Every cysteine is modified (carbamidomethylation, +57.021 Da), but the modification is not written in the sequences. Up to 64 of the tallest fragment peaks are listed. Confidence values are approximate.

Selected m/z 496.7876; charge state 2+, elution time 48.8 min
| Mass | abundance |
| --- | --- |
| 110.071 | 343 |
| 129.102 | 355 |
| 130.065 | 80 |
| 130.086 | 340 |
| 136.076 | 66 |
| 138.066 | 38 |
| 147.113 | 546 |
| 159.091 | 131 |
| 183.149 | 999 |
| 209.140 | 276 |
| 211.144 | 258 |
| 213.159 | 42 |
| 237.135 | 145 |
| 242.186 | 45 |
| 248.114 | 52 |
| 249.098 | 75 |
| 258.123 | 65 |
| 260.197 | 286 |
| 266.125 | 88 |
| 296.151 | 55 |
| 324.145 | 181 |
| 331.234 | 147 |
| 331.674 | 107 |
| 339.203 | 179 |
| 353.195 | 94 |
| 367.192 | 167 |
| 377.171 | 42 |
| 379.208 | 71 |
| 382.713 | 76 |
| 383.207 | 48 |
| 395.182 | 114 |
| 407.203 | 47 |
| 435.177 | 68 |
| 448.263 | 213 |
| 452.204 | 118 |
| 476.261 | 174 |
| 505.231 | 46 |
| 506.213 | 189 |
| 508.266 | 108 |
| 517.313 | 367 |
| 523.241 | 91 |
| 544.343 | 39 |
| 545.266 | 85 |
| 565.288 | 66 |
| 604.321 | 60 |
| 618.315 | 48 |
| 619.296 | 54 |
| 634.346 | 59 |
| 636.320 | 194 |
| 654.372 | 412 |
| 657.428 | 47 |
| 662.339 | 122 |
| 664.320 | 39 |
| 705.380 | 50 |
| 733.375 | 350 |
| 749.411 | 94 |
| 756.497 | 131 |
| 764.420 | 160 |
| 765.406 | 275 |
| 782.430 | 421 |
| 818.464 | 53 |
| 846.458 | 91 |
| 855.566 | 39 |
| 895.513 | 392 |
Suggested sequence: PLQHWALK
Conf.: very strong
Formula: C48H73N13O10
Calculated mass: 991.5603 Da
Error: +0.3 ppm
Matched intensity: 77%
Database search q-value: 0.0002
Residues the ladder does not order: none
Assignments:
| m/z | ion |
|---|---|
| 183.149 | a2 |
| 147.113 | y1 |
| 782.430 | y6 |
| 654.372 | y5 |
| 895.513 | y7 |
| 517.313 | y4 |
| 129.102 | y1-H2O |
| 733.375 | b6 |
| 110.071 | imm(H) |
| 130.086 | y1-NH3 |
| 260.197 | y2 |
| 765.406 | y6-NH3 |
| 211.144 | b2 |
| 448.263 | y7²⁺ |
| 324.145 | internal HW |
| 339.203 | b3 |
| 476.261 | b4 |
| 367.192 | b6²⁺ |
| 331.234 | y3 |
| 159.091 | imm(W) |
| 662.339 | b5 |
| 452.204 | internal QHW |
| 395.182 | internal HWA |
| 508.266 | internal HWAL |
| 331.674 | b5²⁺ |
| 523.241 | internal QHWA |
| 846.458 | b7 |
| 266.125 | internal QH |
| 379.208 | internal LQH |
| 565.288 | internal LQHW |
| 258.123 | internal WA |
| 634.346 | a5 |
| 296.151 | internal HW-CO |
| 818.464 | a7 |
| 705.380 | a6 |
| 383.207 | y6-NH3²⁺ |
| 242.186 | y2-H2O |

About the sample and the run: Digest: trypsin. How were the spectra acquired? On Orbitrap Exploris 480, using HCD.